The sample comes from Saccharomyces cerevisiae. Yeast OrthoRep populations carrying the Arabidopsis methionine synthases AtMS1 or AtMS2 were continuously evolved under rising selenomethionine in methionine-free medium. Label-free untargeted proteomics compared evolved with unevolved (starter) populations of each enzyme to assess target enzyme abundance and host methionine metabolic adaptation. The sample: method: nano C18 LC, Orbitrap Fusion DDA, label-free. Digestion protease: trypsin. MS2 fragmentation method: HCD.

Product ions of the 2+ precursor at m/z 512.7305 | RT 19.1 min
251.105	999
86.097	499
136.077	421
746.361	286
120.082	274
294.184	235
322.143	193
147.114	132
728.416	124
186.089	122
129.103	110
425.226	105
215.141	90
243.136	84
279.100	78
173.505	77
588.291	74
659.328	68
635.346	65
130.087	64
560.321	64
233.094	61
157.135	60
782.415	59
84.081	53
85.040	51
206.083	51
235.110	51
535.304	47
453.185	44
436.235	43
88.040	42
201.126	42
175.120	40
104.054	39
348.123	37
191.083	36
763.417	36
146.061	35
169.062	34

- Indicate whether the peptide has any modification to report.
  No, none.

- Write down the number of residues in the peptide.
  The peptide has 8 residues.

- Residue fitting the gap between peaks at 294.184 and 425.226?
  With a residue mass of 131.040, methionine (M) matches the gap of 131.042.

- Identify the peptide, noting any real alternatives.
    DYSAYMFK [0.99]

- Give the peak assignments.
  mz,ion
84.081,K-NH3 immonium
88.040,a1
104.054,M immonium
120.082,F immonium
129.103,y1-H2O
130.087,y1-NH3
136.077,Y immonium
147.114,y1
235.110,int. AY
251.105,a2
279.100,b2
294.184,y2
322.143,int. YSA
348.123,b3-H2O
425.226,y3
453.185,int. SAYM
588.291,y4
659.328,y5
746.361,y6

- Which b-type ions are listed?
  b2.